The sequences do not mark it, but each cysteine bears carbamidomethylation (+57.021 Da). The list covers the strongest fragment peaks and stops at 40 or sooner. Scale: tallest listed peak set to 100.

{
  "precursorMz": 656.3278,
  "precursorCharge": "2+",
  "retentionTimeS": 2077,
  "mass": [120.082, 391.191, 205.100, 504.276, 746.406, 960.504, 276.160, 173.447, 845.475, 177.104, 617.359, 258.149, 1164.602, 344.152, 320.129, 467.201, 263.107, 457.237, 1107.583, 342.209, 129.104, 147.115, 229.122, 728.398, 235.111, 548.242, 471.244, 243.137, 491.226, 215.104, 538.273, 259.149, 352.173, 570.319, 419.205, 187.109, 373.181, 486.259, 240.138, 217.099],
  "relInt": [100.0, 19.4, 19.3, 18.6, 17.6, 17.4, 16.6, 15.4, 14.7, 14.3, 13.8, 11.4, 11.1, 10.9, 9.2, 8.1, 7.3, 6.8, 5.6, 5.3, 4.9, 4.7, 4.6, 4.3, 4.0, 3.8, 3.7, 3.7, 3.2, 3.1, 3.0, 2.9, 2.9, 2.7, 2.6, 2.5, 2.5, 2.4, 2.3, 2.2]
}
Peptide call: FGFDVEILDEK
Match probability: 0.99
Also possible: -
Modifications: none
Elemental formula: C61H90N12O20
Calculated monoisotopic mass: 1310.6394 Da
Precursor error: +1.2 ppm
Bonds covered: 10 of 10
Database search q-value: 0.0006
Order not fixed by the main ion series: none
Ions assigned:
m/z 120.082: immonium F
m/z 129.104: y1-H2O
m/z 147.115: y1
m/z 177.104: a2
m/z 205.100: b2
m/z 229.122: int VE
m/z 235.111: int FD-CO
m/z 243.137: int EI
m/z 258.149: y2-H2O
m/z 263.107: int FD
m/z 276.160: y2
m/z 320.129: int GFD
m/z 342.209: int VEI
m/z 344.152: int DVE
m/z 352.173: b3
m/z 373.181: y3-H2O
m/z 391.191: y3
m/z 457.237: int DVEI
m/z 467.201: b4
m/z 486.259: y4-H2O
m/z 504.276: y4
m/z 617.359: y5
m/z 728.398: y6-H2O
m/z 746.406: y6
m/z 845.475: y7
m/z 960.504: y8
m/z 1107.583: y9
m/z 1164.602: y10

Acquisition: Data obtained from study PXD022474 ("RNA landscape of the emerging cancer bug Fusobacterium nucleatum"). Organism: Fusobacterium nucleatum subsp. nucleatum ATCC 23726. Sample details: strain: ATCC 23726. enzyme=trypsin. Fragmentation by HCD; spectra measured on Orbitrap Fusion.